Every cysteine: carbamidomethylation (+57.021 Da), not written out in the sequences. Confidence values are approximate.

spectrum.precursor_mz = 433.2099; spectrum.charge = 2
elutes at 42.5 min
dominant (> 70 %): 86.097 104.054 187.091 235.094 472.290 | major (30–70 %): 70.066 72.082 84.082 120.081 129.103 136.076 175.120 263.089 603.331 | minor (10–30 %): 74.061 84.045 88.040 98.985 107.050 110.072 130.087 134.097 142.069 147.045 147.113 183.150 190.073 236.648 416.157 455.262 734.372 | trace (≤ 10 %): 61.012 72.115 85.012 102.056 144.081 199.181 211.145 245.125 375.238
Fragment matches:
m/z 70.066: Imm-P
m/z 86.097: Imm-L/I
m/z 104.054: Imm-M
m/z 175.120: y1
m/z 183.150: int(PL-CO)
m/z 211.145: int(PL)
m/z 235.094: a2
m/z 236.648: y4++
m/z 245.125: y2-NH3
m/z 263.089: b2
m/z 375.238: y3
m/z 455.262: y4-NH3
m/z 472.290: y4
m/z 603.331: y5
m/z 734.372: y6
Top candidate: MMMPLSR
Probability: 99%
Modifications: none; Theoretical neutral mass: 864.4020 Da; Explained intensity: 52%; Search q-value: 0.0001; From protein: Putative small heat shock protein (hsp21, Q1Q6Q1); Taxon: Kuenenia stuttgartiensis; Precursor neutral mass: 864.405 Da

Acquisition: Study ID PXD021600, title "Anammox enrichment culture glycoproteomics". The study's record names Candidatus Kuenenia stuttgartensis and Candidatus Brocadia sapporoensis. The sample: material: enrichment culture biomass. Proteins were digested with trypsin. Setup: Q Exactive, HCD.